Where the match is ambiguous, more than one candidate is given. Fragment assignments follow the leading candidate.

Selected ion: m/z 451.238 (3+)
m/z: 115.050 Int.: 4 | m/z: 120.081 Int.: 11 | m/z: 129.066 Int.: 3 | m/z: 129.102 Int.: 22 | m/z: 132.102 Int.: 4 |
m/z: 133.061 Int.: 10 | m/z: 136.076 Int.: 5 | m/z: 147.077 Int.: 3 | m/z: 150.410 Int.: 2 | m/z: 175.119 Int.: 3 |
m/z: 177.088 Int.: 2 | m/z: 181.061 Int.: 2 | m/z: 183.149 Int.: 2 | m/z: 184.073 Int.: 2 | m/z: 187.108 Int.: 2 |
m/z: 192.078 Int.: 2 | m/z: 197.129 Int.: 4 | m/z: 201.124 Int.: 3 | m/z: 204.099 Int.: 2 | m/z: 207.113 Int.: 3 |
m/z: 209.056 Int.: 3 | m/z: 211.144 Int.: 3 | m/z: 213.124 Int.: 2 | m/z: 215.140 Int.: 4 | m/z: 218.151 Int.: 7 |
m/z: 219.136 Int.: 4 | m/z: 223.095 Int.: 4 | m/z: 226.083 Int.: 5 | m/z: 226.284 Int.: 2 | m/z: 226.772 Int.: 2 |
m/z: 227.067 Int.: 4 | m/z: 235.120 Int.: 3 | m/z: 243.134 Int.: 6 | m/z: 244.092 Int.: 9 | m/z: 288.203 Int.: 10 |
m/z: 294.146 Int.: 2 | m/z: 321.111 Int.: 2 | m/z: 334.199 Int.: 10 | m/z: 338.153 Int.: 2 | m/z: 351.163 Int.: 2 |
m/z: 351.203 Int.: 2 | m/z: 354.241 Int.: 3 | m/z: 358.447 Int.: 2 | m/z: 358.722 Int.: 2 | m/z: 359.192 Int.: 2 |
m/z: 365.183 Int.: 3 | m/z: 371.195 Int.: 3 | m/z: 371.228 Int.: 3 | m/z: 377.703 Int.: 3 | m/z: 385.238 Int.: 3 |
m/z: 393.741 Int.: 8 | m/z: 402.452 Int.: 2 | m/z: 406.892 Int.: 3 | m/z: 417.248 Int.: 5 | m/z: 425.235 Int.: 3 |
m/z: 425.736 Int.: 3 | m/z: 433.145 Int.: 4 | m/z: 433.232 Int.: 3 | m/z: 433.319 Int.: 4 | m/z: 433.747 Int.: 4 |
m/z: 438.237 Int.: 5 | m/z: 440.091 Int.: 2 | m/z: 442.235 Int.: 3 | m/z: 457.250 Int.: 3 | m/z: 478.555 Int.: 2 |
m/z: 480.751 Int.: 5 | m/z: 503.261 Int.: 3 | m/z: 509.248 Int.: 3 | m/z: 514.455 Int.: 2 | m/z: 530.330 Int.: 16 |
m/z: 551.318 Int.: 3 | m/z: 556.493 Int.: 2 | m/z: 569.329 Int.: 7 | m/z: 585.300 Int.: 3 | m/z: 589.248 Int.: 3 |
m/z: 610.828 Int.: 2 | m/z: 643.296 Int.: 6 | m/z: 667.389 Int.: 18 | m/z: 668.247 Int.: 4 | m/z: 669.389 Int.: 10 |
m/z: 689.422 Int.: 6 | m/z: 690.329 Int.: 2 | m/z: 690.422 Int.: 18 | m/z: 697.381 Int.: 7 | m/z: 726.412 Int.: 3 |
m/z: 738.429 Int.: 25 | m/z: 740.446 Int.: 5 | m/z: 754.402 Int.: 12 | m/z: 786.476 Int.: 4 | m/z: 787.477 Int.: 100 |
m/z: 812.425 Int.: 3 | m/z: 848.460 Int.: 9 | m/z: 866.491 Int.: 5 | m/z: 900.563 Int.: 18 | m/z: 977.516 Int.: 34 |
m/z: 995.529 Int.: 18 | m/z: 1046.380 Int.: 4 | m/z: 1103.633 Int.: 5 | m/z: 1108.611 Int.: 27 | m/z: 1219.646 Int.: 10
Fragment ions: 175.119 (y1); 226.083 (b2-H2O); 227.067 (b2-NH3); 244.092 (b2); 288.203 (y2); 334.199 (y5++); 371.195 (int QIE); 417.248 (y3); 425.235 (y7-NH3++); 433.747 (y7++); 530.330 (y4); 667.389 (y5); 738.429 (y6); 866.491 (y7); 977.516 (y8-H2O); 995.529 (y8); 1108.611 (y9); 1219.646 (y10-NH3)
First choice: DQIEQAHLELR
Confidence in the match: very strong, 99%
Monoisotopic mass: 1350.6892 Da
Matched intensity: 31%
Backbone bonds with an ion: 9 of 10
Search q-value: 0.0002
Organism: Homo sapiens
Neutral mass: 1350.692 Da
Residues whose order the peaks leave open: D1-Q2

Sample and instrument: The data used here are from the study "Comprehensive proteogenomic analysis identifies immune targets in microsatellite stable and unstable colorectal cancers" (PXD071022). The biological material was derived from Homo sapiens. Sample details: material: primary tumor tissue (colon); clinical group: colorectal adenocarcinoma; extract: HLA class I peptides (W6/32 immunoprecipitation). No protease step here; the peptides were measured undigested. Instrument = Orbitrap Ascend.